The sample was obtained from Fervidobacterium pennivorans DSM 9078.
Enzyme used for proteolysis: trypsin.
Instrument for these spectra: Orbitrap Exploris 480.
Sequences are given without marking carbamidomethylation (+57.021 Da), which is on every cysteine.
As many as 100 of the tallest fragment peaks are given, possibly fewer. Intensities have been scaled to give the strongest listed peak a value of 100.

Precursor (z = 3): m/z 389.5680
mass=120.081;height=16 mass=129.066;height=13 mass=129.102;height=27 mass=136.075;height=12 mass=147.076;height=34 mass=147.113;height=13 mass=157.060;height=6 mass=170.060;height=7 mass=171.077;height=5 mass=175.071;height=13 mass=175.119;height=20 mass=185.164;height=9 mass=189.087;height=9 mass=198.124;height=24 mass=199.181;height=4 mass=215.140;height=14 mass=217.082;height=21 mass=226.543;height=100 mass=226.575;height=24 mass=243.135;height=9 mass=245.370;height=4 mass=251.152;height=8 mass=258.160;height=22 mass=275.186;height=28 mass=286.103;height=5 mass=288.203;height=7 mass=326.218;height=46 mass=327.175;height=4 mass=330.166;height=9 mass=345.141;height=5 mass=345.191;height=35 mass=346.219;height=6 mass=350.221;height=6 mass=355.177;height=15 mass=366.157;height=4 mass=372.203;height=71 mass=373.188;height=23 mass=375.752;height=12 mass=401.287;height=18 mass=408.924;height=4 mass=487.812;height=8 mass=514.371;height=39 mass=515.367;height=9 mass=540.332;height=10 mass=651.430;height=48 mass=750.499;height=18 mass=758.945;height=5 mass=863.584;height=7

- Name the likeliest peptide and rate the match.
  SSELVHLLLR
Est. probability: 99%
Not ruled out: n/a

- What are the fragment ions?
  y1 +R (175.119) | y2 +L (288.203) | y3 +L (401.287) | y4 +L (514.371) | y5 +H (651.430) | y5++ (326.218) | y6 +V (750.499) | y6++ (375.752) | y7 +L (863.584) | y9++ +SE (540.332) | b2 +SS (175.071) | y8-H2O++ (487.812) | b2-H2O (157.060) | b3-H2O (286.103) | a2 (147.076) | int. SEL (330.166) | int. LVH (350.221)

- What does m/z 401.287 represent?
  Ion: y3. m/z: 401.287. Corresponds to the last 3 residues (LLR), charge 1+.

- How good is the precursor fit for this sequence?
  The calculated m/z is 389.5679, so the error is +0.2 ppm.

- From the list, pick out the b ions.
  b2.